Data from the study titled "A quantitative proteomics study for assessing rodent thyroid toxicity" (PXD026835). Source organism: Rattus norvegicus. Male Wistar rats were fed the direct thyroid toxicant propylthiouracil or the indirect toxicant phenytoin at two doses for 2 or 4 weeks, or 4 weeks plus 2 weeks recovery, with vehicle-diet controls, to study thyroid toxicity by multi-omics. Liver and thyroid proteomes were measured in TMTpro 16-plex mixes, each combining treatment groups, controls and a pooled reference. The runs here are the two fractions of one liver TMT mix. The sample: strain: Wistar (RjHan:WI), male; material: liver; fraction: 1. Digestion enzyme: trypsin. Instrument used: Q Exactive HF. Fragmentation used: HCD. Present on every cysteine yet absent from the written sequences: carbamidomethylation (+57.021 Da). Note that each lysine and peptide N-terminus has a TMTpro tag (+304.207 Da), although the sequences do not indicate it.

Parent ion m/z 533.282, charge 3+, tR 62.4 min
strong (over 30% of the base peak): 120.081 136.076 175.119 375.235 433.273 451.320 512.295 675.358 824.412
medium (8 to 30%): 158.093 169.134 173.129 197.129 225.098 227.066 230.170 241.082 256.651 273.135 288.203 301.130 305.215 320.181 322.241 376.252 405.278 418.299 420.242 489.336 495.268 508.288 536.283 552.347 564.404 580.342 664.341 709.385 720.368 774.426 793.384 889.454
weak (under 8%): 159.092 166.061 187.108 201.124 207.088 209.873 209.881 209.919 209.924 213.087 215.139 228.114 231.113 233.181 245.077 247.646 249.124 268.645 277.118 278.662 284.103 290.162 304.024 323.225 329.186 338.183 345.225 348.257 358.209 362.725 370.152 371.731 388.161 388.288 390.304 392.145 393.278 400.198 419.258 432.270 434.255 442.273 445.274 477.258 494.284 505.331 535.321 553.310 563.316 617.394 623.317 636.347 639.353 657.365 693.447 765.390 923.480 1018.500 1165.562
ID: QFEDVYHSLR, probability 99%
Theoretical neutral mass: 1596.8221 Da; Protein match: Arylacetamide deacetylase (Aadac, Q9QZH8); Protein positions: 155-164; Neutral mass: 1596.824 Da; Order not shown by the fragments: none
Assignments:
120.08	imm(F)
136.08	imm(Y)
158.09	y1-NH3
173.13	internal SL-CO
175.12	y1
201.12	internal SL
207.09	internal HS-H2O
225.10	internal HS
227.07	internal ED-H2O
245.08	internal ED
247.65	y4-H2O^2+
249.12	internal FE-CO
256.65	y4^2+
273.14	internal YH-CO
277.12	internal FE
288.20	y2
301.13	internal YH
305.22	intact tag
338.18	y5^2+
358.21	y3-NH3
370.15	internal YHS-H2O
375.24	y3
388.16	internal YHS
392.15	internal FED
400.20	internal VYH
405.28	a1
433.27	b1
494.28	y4-H2O
495.27	y4-NH3
512.30	y4
552.35	a2
563.32	b2-NH3
580.34	b2
675.36	y5
709.39	b3
774.43	y6
824.41	b4
889.45	y7
923.48	b5
1018.50	y8
1165.56	y9